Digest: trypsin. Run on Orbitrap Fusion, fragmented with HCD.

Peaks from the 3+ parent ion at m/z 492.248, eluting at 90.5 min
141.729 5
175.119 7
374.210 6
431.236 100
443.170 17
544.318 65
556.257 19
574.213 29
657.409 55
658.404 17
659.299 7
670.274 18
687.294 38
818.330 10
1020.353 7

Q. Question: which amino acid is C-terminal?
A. That is arginine (R).

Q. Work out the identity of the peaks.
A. 175.12 y1; 374.21 y3; 431.24 y4; 544.32 y5; 657.41 y6; 574.21 b5; 687.29 b6; 818.33 b7; 670.27 b6-NH3; 659.30 a6; 443.17 internal PAC[Carbamidomethyl]N; 556.26 internal PAC[Carbamidomethyl]NI

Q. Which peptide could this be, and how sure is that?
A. MPAC[Carbamidomethyl]NIMLLGAQR - secure

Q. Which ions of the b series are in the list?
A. b5, b6 and b7.

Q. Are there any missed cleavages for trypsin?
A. The peptide contains none.

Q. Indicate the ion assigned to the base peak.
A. That's y4 at m/z 431.236, in other words the last 4 residues (GAQR), charge 1+.

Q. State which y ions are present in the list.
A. y1, y3, y4, y5 and y6.